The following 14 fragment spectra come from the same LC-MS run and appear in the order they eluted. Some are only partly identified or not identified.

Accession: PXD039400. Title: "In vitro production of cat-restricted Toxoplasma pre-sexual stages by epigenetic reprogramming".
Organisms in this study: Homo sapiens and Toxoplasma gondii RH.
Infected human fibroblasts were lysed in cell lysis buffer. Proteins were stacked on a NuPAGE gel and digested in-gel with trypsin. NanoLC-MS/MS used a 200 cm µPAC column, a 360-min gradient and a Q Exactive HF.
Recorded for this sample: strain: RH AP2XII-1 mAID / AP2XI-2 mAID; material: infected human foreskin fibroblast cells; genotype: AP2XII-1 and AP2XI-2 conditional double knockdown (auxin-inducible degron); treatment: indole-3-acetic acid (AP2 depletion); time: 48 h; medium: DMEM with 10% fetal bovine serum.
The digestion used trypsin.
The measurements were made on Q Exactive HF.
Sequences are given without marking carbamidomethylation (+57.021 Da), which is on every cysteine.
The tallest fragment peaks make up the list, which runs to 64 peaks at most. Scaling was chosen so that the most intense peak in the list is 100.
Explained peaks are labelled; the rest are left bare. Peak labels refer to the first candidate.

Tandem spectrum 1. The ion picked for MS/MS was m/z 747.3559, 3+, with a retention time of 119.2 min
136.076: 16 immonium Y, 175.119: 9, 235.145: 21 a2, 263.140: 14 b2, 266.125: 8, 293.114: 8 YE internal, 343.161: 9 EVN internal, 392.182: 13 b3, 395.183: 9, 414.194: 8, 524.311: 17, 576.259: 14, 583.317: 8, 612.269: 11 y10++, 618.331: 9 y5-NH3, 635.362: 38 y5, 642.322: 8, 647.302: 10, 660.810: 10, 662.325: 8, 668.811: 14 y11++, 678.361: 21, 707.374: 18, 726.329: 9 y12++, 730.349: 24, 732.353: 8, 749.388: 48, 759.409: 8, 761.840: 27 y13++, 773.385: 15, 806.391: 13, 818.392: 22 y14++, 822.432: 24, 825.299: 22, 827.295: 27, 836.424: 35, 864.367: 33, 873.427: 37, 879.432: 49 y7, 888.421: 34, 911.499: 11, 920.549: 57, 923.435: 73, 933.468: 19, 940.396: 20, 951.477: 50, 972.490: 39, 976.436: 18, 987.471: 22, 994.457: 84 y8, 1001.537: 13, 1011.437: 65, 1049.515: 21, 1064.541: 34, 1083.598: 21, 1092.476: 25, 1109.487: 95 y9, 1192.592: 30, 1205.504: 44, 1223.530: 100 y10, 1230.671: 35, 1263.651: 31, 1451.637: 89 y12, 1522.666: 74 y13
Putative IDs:
1. VYEVNLADLNN[Deamidated]DEDQGFRK	very high
Share of listed intensity explained: 39%; From protein: Small ribosomal subunit protein eS1 (BN1205_022930, B9PGG2)

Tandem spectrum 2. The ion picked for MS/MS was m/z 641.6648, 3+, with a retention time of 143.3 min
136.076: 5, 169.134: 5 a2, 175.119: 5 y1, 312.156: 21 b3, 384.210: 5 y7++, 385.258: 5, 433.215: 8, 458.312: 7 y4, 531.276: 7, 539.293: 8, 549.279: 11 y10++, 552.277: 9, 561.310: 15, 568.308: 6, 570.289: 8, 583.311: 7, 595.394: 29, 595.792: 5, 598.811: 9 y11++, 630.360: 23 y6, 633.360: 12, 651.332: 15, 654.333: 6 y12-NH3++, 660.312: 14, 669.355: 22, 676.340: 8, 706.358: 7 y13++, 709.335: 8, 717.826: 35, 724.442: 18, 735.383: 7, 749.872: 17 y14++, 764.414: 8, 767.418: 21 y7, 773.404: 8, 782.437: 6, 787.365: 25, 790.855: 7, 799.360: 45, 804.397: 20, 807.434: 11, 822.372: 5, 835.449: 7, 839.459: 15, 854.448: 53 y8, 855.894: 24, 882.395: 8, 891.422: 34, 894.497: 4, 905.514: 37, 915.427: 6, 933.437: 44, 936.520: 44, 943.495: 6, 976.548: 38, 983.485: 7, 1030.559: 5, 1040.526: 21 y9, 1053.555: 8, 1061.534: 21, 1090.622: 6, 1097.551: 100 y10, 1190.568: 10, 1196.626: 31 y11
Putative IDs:
1. [Delta:H(2)C(2)]-LGDLSSQVGWSHGDLVAR	moderate

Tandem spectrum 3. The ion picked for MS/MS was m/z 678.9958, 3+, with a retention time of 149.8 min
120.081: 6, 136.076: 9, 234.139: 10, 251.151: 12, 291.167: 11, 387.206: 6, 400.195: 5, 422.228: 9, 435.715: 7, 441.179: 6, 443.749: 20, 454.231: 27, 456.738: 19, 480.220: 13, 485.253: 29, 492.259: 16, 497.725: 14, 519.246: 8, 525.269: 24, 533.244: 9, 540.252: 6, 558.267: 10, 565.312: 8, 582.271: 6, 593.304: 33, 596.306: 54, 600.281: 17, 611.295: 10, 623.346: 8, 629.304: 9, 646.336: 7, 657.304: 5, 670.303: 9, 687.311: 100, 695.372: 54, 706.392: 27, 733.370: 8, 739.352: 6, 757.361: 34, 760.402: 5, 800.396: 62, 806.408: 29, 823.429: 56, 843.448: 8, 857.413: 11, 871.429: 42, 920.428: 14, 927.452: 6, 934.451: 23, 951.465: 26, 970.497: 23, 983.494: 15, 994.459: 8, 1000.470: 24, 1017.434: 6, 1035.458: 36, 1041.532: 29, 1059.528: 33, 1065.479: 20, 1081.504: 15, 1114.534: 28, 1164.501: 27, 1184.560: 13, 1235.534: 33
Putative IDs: unidentified

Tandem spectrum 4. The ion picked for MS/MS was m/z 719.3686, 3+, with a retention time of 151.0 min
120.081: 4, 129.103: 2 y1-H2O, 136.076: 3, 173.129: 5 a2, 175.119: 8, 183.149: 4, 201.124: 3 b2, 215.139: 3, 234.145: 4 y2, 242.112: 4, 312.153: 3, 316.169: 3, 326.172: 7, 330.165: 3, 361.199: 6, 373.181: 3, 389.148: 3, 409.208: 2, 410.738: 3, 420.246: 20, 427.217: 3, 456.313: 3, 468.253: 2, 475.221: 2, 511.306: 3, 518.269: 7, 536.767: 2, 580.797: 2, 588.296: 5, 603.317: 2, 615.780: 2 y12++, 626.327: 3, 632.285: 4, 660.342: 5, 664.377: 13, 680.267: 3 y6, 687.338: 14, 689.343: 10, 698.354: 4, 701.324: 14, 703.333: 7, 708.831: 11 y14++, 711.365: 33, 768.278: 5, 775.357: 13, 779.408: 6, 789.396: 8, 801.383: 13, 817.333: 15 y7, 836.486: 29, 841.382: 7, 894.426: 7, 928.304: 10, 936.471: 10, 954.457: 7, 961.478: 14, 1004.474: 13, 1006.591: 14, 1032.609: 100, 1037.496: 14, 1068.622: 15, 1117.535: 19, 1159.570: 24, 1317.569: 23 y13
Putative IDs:
1. TVPLDTLVSGATLAHDSEN[Deamidated]SK	low

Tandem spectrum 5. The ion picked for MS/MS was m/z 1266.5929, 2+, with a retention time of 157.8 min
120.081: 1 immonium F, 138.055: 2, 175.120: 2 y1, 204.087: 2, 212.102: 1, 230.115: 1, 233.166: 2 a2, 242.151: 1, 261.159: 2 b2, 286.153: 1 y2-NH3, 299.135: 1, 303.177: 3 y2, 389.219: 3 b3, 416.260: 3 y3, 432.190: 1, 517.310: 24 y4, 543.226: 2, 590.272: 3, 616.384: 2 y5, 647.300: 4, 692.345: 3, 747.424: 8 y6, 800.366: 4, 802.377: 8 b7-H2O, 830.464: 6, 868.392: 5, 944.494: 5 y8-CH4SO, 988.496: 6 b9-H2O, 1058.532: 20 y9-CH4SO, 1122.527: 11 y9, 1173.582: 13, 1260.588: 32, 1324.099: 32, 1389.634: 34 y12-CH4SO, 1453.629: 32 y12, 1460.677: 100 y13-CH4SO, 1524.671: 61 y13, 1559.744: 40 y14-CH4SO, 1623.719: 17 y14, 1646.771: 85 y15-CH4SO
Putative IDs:
1. FLQTSGWSVAESDNNM[Oxidation]MVTLQR isolated at M+2	high
Share of listed intensity explained: 81%; From protein: Glycoprotein (BN1205_031090, B9PZL6)

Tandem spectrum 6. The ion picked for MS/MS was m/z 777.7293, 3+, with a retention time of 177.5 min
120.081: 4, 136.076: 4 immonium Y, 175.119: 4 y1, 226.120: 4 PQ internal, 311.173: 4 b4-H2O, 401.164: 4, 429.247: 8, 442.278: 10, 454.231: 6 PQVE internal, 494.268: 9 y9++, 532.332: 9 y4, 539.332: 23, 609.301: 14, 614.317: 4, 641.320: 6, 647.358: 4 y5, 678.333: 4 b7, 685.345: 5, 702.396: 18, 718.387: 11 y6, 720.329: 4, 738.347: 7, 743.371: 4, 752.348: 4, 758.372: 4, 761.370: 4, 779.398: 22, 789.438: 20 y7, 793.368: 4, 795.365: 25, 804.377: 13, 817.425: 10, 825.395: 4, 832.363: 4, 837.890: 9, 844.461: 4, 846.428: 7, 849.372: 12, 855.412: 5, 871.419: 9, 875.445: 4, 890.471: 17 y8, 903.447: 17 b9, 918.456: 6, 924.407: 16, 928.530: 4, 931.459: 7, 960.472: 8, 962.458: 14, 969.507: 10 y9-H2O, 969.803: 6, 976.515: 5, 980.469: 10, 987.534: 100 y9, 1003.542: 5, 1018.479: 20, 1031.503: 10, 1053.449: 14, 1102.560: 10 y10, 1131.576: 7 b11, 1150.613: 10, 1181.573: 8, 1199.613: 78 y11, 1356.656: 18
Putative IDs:
1. AAVSVYSPQVEPDPTAADIMLR isolated at M+1	very high
Share of listed intensity explained: 43%; From protein: TPR domain-containing protein (BN1205_015880, B9Q5A1)

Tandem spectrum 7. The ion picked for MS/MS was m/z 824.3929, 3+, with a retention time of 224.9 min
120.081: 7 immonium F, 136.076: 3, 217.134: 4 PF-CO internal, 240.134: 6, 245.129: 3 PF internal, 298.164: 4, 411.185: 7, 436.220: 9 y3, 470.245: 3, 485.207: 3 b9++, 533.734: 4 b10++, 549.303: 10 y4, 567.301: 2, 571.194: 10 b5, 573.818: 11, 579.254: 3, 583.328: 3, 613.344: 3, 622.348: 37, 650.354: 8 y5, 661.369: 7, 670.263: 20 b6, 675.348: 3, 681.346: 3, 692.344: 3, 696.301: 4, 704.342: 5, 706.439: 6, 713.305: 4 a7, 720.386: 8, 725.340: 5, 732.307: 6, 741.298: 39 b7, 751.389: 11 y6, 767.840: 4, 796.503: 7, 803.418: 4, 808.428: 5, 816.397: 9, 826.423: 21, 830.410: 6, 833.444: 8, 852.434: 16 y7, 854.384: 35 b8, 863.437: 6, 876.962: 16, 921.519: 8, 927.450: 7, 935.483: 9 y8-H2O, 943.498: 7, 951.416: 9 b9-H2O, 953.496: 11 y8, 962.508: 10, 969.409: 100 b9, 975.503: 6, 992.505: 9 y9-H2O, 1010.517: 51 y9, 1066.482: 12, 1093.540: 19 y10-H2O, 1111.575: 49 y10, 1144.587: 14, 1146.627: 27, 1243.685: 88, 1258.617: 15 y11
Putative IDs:
1. DASHCVAIDPFFTGTTTTLAW[Dioxidation]K	high
Share of listed intensity explained: 53%; From protein: SAG-related sequence SRS54 (TGRH88_054600, A0A7J6JXR9)

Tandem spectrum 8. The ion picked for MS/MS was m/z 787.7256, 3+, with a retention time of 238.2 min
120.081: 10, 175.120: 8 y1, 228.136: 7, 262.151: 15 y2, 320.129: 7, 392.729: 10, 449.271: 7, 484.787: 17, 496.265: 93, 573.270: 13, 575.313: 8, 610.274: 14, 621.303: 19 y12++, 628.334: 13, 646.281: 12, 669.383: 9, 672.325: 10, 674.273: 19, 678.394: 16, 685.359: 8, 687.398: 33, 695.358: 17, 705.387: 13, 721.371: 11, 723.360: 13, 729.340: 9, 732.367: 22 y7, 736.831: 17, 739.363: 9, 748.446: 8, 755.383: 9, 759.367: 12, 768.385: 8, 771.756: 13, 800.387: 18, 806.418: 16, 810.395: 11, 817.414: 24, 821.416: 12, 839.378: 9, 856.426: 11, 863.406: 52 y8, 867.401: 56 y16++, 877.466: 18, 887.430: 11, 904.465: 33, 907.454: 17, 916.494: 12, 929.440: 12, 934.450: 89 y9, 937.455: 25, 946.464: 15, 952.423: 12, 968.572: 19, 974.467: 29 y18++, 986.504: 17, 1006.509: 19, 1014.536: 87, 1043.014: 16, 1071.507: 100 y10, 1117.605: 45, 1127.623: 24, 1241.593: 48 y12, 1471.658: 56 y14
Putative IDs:
1. AVSGVTLYVDN[Deamidated]GLHAMGQAVDSR	high
Share of listed intensity explained: 35%; From protein: Enoyl-acyl carrier reductase (BN1205_000410, A0A0F7VDP1)

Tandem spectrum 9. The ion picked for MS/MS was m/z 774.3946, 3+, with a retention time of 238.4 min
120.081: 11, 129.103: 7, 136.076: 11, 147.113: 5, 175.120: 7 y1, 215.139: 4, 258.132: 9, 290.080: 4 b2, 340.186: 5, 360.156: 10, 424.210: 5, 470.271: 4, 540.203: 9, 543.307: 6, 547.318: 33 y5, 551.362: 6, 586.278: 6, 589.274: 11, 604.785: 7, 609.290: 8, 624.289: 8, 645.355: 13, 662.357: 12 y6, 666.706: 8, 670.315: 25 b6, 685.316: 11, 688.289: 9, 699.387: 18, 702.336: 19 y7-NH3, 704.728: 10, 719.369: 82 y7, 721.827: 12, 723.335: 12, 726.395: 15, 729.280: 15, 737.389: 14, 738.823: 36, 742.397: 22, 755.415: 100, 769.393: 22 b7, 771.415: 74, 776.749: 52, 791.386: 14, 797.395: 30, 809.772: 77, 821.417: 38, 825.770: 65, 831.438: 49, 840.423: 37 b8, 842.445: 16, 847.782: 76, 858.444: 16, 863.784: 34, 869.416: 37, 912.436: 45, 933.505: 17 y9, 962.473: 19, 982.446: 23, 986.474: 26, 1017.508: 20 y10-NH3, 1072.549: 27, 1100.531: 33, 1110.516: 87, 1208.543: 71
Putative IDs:
1. CELGPLVAIEDSTTIGDGTTIR isolated at M+3	high
Share of listed intensity explained: 17%; From protein: Translation initiation factor eIF2B subunit epsilon (BN1205_021550, B6KDU7)

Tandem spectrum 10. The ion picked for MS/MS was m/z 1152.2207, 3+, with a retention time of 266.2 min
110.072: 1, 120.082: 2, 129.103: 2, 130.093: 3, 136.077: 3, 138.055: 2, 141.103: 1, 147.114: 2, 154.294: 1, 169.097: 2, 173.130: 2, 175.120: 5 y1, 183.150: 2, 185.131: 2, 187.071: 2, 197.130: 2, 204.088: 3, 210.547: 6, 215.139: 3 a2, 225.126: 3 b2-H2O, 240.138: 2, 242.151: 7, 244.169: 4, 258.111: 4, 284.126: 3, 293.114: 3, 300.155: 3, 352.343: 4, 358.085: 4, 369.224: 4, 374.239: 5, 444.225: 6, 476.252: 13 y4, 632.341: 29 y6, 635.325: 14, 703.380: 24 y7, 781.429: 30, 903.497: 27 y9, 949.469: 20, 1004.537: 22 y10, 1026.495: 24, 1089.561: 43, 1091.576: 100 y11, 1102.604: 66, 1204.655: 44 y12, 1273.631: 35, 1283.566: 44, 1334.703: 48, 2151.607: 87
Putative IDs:
1. ELNSDMDRDNETM[Oxidation]ALQLQELSTTVAGVTAER isolated at M+1	low
2. ELNSDM[Oxidation]DRDNETMALQLQELSTTVAGVTAER isolated at M+1	low
Same sequence; the site is what is uncertain.

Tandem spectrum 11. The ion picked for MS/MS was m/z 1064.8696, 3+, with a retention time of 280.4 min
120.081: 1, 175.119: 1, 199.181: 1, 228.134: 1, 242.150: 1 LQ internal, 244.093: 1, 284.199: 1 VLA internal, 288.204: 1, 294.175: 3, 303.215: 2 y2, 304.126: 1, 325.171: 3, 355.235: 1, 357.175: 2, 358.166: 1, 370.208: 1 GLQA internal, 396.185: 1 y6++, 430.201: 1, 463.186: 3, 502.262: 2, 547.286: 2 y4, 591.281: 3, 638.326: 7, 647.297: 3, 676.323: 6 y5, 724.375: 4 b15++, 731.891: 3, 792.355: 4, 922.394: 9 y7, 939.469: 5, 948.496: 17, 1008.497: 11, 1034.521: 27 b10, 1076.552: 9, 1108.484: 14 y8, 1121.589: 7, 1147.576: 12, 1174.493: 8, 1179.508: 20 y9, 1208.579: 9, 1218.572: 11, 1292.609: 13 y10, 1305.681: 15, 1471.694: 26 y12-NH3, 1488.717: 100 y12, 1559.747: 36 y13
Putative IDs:
1. ETTPVHGLQAPSSAAAIAPVLAWMDEEDRK isolated at M+2	high
Share of listed intensity explained: 64%; From protein: Bifunctional dihydrofolate reductase-thymidylate synthase (Q07422)

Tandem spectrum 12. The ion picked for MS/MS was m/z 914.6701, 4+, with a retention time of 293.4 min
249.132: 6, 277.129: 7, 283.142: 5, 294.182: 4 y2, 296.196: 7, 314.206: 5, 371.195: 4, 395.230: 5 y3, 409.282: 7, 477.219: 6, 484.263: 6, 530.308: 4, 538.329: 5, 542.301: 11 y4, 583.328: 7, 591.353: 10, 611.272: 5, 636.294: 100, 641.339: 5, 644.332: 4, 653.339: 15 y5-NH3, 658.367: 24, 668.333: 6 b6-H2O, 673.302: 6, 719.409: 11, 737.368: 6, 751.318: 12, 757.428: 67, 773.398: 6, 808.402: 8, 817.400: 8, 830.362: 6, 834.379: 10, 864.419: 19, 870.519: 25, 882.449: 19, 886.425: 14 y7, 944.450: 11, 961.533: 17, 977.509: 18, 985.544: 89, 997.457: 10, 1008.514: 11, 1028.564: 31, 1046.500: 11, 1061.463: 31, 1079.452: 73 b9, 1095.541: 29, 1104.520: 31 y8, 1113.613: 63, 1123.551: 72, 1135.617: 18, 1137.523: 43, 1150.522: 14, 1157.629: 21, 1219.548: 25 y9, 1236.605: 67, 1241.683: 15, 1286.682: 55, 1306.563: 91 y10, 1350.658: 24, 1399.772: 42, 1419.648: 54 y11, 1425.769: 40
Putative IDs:
1. EALKDEYDDLSDLTAAQQETLSDW[Dioxidation]ESQFTFK	low

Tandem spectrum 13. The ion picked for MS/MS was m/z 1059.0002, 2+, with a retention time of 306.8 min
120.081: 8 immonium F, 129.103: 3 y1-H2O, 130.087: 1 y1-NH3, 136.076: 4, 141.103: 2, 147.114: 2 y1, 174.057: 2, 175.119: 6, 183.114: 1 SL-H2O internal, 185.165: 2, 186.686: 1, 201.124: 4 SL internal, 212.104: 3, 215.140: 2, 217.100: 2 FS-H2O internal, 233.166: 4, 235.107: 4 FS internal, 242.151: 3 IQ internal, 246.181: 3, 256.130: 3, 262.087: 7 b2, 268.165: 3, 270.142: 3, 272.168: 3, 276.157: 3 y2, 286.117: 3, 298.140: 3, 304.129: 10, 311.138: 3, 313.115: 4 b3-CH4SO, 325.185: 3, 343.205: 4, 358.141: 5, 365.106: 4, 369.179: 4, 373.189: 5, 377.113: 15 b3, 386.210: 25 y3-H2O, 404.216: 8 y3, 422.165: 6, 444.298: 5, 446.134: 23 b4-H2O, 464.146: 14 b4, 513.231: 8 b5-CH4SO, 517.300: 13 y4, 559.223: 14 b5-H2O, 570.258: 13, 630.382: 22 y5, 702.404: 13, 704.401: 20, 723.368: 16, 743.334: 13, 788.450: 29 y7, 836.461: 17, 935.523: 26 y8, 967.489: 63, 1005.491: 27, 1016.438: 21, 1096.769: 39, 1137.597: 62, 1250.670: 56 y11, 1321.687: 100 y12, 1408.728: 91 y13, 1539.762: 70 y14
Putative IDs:
1. M[Oxidation]NDSLMSADSLFSALIQEK isolated at M+1	very high
Share of listed intensity explained: 58%; From protein: Putative heat shock protein 101 (TGRH88_071990, A0A7J6K3J3)

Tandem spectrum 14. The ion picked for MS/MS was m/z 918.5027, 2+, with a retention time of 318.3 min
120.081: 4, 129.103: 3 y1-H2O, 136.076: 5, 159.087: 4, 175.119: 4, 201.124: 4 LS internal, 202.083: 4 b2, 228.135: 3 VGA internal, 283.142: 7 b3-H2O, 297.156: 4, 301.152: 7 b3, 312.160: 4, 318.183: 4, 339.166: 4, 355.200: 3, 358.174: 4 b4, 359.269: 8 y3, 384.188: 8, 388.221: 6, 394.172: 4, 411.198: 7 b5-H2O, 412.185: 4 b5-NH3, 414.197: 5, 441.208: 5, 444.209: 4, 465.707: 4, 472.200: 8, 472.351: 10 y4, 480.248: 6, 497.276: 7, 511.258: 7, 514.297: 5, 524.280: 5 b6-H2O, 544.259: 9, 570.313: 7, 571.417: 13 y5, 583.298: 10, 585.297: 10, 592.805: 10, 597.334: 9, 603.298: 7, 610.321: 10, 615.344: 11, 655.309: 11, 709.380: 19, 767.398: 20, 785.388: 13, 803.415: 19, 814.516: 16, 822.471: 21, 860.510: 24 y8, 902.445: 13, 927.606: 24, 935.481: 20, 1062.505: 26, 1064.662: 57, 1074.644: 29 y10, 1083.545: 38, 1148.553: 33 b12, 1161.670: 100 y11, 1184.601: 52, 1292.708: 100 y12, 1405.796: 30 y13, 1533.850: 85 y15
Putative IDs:
1. NSVGALMSTLSSDVLLVK isolated at M+2	very high
Share of listed intensity explained: 47%; From protein: ATP-binding cassette protein subfamily B member 1 (BN1205_074080, A0A0F7V2P0)